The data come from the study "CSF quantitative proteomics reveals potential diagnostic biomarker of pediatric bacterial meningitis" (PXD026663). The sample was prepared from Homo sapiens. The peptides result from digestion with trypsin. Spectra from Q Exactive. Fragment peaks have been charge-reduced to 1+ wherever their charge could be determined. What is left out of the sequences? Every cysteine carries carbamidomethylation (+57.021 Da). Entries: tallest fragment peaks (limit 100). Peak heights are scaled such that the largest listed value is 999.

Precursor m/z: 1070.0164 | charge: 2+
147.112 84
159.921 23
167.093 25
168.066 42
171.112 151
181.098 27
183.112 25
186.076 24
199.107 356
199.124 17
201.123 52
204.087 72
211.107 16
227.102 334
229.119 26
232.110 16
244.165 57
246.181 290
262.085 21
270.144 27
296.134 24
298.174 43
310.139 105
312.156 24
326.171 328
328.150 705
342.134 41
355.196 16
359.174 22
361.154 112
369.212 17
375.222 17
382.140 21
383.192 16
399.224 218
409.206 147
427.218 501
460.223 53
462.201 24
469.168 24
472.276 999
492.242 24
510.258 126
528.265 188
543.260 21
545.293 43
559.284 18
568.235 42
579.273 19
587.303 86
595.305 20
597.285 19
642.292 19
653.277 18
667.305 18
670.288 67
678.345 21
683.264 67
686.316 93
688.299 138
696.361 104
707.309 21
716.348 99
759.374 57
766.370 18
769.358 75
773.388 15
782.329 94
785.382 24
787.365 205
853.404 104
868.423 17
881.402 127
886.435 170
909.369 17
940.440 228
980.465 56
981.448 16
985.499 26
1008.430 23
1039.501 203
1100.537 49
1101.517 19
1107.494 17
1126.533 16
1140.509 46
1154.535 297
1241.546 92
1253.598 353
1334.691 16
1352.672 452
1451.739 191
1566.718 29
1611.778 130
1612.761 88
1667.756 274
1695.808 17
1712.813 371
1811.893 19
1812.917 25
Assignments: 472.276 y4+, 328.150 b3+, 427.218 b4+, 1352.672 y12+, 1712.813 y15+, 199.107 b2+, 1253.598 y11+, 227.102 int PE, 326.171 int PEV, 1154.535 y10+, 246.181 y2+, 1667.756 b15+, 940.440 y8+, 399.224 a4+, 787.365 b7+, 1039.501 y9+, 1451.739 y13+, 528.265 b5+, 886.435 b8+, 171.112 a2+, 409.206 b4-H2O+, 688.299 b6+, 1611.778 y14+, 510.258 b5-H2O+, 361.154 int VTC, 310.139 b3-H2O+, 853.404 y7+, 716.348 y6+, 686.316 int PEVTCV, 587.303 y5+, 147.112 y1+, 769.358 b7-H2O+, 670.288 b6-H2O+, 759.374 a7+, 460.223 int VTCV, 201.123 int VT, 1100.537 b10+, 181.098 b2-H2O+, 985.499 b9+, 229.119 int EV, 183.112 int VT-H2O, 469.168 int SHED, 359.174 int CVV, 262.085 int TC, 1811.893 y16+, 868.423 b8-H2O+, 375.222 y3+, 211.107 int EV-H2O
Best candidate: TPEVTCVVVDVSHEDPEVK
Reliability: 99%
Lower-ranked matches: none in contention
Formula: C91H147N23O34S | Calculated monoisotopic mass: 2138.0202 Da | Matched intensity: 83% | Bond coverage: 17 of 18 | Precursor neutral mass: 2138.018 Da | Order not shown by the fragments: T1-P2